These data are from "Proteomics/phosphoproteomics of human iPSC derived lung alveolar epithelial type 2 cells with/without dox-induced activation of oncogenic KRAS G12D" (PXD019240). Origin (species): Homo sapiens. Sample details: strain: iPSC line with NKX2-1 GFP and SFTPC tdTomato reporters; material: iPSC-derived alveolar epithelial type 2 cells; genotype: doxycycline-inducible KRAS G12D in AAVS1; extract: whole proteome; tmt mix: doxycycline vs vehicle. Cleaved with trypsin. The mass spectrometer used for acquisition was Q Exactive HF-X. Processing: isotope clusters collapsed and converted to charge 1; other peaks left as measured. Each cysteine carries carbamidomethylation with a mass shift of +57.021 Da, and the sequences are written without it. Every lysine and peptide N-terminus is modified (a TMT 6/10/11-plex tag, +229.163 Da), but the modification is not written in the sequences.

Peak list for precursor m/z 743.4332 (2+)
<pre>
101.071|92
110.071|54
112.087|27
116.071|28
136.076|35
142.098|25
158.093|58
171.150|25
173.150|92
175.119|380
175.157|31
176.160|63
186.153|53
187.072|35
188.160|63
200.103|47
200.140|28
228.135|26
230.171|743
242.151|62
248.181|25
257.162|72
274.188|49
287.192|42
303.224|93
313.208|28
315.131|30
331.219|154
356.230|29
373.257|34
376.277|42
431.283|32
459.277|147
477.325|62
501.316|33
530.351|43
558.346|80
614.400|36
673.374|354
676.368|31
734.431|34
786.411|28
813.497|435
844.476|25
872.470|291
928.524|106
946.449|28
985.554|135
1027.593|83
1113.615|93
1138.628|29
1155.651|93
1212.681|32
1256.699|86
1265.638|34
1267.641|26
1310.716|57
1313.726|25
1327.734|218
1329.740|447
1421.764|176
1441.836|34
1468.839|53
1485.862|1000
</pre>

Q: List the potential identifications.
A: TQVDAQLQVVR
Match probability: 99%
Other possibilities: n/a

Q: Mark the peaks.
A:
1485.862 → parent
230.171 → tag ion
813.497 → y7
175.119 → y1
673.374 → b4
872.470 → b6
331.219 → b1
459.277 → b2
985.554 → b7
928.524 → y8
303.224 → a1
1113.615 → b8
1155.651 → y10
101.071 → immonium Q
1027.593 → y9
558.346 → b3
257.162 → y2-NH3
242.151 → int(QL)
158.093 → y1-NH3
274.188 → y2
200.103 → int(AQ)
530.351 → a3
614.400 → y5
187.072 → int(DA)
373.257 → y3
734.431 → parent-H2O++
501.316 → y4
1212.681 → b9
431.283 → a2
315.131 → int(DAQ)
1138.628 → y10-NH3
356.230 → y3-NH3
200.140 → int(QV-CO)
112.087 → immonium R-NH3
228.135 → int(QV)
844.476 → a6

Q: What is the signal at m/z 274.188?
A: The peak at m/z 274.188 comes from y2, that is, the last 2 residues (VR), charge 1+.

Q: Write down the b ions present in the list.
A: b1, b2, b3, b4, b6, b7, b8 and b9.

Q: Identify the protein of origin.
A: E3 ubiquitin-protein ligase BRE1A (RNF20, Q5VTR2), residues 793 to 803.